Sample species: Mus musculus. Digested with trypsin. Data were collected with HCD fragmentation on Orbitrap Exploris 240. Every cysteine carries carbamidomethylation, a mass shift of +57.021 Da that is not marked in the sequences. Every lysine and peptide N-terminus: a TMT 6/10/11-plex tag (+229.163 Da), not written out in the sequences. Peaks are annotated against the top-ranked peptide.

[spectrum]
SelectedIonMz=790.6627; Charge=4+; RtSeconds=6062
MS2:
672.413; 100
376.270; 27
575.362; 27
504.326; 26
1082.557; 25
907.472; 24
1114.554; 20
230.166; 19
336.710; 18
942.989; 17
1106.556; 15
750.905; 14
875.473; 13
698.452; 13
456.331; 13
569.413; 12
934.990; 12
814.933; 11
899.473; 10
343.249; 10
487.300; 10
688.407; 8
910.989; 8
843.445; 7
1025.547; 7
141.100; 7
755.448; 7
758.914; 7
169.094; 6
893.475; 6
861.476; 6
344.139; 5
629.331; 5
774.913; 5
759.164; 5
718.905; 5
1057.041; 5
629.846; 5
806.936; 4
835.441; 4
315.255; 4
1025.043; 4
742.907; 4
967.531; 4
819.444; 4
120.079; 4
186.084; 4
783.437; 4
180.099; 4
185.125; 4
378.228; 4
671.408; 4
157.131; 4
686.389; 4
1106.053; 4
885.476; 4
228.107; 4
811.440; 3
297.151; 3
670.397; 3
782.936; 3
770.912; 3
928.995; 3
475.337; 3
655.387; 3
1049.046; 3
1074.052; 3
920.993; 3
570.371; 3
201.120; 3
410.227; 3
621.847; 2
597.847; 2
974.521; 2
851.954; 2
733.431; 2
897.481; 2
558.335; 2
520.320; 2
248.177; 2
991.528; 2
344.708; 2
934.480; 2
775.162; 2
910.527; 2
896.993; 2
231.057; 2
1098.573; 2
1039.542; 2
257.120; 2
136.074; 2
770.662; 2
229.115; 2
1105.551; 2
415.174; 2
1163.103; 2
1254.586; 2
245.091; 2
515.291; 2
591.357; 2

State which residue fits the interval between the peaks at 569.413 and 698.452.
The distance between the peaks is 129.039, which fits the residue mass of glutamate (E), 129.043.

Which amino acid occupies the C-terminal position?
Lysine (K)

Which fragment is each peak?
376.270 y1; 504.326 y2; 575.362 y3; 672.413 y4; 336.710 y4(2+); 819.444 y5; 410.227 y5(2+); 343.249 b1; 456.331 b2; 569.413 b3; 698.452 b4; 974.521 b6; 629.846 b8(2+); 686.389 b9(2+); 750.905 b10(2+); 814.933 b11(2+); 843.445 b12(2+); 907.472 b13(2+); 942.989 b14(2+); 1057.041 b16(2+); 1114.554 b17(2+); 487.300 y2-17; 558.335 y3-17; 655.387 y4-17; 755.448 y5-64; 378.228 y5-64(2+); 629.331 y9-18(2+); 910.527 b6-64; 934.480 b14-17(2+); 1105.551 b17-18(2+); 1106.053 b17-17(2+); 315.255 a1; 141.100 internal-PA-28; 157.131 internal-AI-28; 169.094 internal-PA; 185.125 internal-AI; 186.084 internal-QG; 201.120 internal-ID-28; 229.115 internal-ID; 231.057 internal-DD; 245.091 internal-M(ox)P; 257.120 internal-GQA; 297.151 internal-PAQ; 344.139 internal-IDD; 415.174 internal-AIDD; 230.166 cleaved tag

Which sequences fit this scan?
LLIEM(ox)EQRLEQGQAIDDLM(ox)PAQK (prob. 99%)

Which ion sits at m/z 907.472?
Peak m/z 907.472 -> b13(2+): the first 13 residues (LLIEMEQRLEQGQ), charge 2+.